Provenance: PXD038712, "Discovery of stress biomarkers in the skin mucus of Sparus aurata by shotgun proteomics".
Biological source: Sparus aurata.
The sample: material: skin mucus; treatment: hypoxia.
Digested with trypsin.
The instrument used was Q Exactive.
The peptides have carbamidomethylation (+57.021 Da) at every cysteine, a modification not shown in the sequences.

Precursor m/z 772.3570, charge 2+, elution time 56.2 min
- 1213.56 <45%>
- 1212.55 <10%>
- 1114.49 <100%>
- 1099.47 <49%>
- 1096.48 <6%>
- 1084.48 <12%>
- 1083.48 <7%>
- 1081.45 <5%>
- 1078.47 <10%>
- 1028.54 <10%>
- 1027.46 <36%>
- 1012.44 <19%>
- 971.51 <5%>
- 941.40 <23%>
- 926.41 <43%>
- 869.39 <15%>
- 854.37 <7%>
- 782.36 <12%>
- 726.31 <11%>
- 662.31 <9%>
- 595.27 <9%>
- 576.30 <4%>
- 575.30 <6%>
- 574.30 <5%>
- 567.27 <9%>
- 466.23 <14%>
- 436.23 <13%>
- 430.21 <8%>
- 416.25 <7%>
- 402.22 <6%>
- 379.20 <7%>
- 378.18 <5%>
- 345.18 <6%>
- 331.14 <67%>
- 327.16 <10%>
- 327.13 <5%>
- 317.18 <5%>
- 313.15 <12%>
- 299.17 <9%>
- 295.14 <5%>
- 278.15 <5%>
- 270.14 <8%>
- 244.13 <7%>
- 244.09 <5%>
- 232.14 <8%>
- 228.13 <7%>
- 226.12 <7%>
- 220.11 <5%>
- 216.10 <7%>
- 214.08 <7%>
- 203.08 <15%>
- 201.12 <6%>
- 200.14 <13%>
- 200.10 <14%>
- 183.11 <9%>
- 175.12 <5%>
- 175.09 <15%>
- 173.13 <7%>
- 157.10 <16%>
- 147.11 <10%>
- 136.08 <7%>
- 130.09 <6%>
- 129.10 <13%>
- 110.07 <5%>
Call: MAQVSTGSSQMGFGR [99%]
Mods: none
Formula: C62H102N20O22S2
Mass error: +4.9 ppm
Matched intensity: 55%
Cleavages seen: 11 of 14
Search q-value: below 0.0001
Order not shown by the fragments: M1-A2, S9-Q10, G12-F13
Fragment ions: 175.09: a(2); 175.12: y(1); 200.10: int AQ; 200.14: int QV-CO; 203.08: b(2); 216.10: int SQ; 228.13: int QV; 232.14: y(2); 299.17: int AQV; 331.14: b(3); 345.18: int VSTG; 402.22: a(4); 430.21: b(4); 436.23: y(4); 567.27: y(5); 662.31: y(13)-H2O^2+; 782.36: y(7); 869.39: y(8); 926.41: y(9); 1027.46: y(10); 1096.48: y(11)-H2O; 1114.49: y(11); 1213.56: y(12)